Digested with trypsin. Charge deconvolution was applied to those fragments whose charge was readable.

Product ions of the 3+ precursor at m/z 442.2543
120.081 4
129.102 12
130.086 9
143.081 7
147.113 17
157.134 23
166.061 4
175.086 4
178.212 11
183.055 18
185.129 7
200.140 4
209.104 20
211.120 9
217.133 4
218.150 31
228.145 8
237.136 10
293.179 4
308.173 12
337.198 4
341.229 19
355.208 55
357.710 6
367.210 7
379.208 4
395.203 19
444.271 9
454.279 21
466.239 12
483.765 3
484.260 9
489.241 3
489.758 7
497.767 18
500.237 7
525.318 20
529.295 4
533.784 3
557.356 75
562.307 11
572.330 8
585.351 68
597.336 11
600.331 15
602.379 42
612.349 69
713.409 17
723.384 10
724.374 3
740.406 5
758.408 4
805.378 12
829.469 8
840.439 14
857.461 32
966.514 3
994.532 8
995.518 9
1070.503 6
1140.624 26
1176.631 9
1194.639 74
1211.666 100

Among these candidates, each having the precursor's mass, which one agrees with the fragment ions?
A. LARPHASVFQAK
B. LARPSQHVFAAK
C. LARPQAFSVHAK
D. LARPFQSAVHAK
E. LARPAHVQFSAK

Candidate D.

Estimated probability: 0.99
Peak assignments: {"1211.666": "y11", "557.356": "a5", "1194.639": "y11-NH3", "612.349": "y6", "585.351": "b5", "355.208": "y3", "218.150": "y2", "1140.624": "y10", "157.134": "a2", "454.279": "y4", "525.318": "y5", "209.104": "int HA", "341.229": "b3", "395.203": "int SAVH", "713.409": "b6", "147.113": "y1", "308.173": "int AVH", "129.102": "y1-H2O", "562.307": "y10-NH3++", "597.336": "y11-H2O++", "237.136": "int VH", "723.384": "y7-NH3", "484.260": "y9-NH3++", "130.086": "y1-NH3", "228.145": "int AR", "185.129": "b2", "740.406": "y7", "379.208": "int AVHA", "120.081": "imm(F)", "337.198": "y3-H2O", "200.140": "y2-H2O", "293.179": "b5++", "483.765": "y9-H2O++", "966.514": "y9-H2O"}